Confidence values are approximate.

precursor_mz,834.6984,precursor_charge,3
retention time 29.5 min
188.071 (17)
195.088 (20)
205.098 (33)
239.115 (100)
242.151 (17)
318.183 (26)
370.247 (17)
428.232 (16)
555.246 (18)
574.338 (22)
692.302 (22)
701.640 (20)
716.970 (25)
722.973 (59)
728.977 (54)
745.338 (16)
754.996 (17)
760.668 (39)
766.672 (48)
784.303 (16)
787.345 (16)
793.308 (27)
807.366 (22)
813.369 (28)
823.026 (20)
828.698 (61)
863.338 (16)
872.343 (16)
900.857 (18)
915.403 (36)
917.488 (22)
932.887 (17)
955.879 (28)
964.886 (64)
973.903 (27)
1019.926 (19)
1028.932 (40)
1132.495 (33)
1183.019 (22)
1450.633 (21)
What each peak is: 205.098 (y1 +W), 318.183 (y2 +I), 574.338 (y4 +KQ), 917.488 (y8), 1450.633 (y13), 1132.495 (y21++), 1183.019 (y22++ +T), 239.115 (b2 +HT), 787.345 (b8), 915.403 (b9 +Q), 555.246 (b11++ +HG), 793.308 (b15++), 872.343 (b17++ +GT), 900.857 (b18++ +G), 964.886 (b19++ +Q), 1028.932 (b20++ +K), 428.232 (y3-H2O), 784.303 (b15-H2O++), 863.338 (b17-H2O++), 955.879 (b19-H2O++), 1019.926 (b20-H2O++), 813.369 (precursor-CH4SO+++), 828.698 (precursor-H2O+++), 195.088 (int(HG)), 242.151 (int(QI)), 370.247 (int(KQI))
Candidate: HTSTAM[Oxidation]AAQHGMDDDGTGQKQIW
Confidence: very high, 99%
Calculated monoisotopic mass: 2501.0700 Da | Explained intensity: 65% | Protein: Gelsolin (GSN, P06396) | Residues: 428-450 | Protein's organism: Homo sapiens | Neutral mass: 2501.073 Da | Order not fixed by the main ion series: S3-A8, M12-D15, G16-T17

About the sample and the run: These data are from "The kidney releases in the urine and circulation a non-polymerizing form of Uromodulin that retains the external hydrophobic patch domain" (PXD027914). Species sampled: Homo sapiens. Immunoprecipitation with anti-THP+EHP antibody; urea denaturation, TCEP reduction, chloroacetamide alkylation, PNGase F deglycosylation, trypsin/LysC or chymotrypsin digestion, C18 cleanup; Orbitrap Fusion Lumos (CID or EThcD) or Exploris 480 with FAIMS. Sample conditions: method: Orbitrap Fusion Lumos, chymotrypsin digest, EThcD. The proteins had been digested by chymotrypsin. Fragmentation was done with HCD.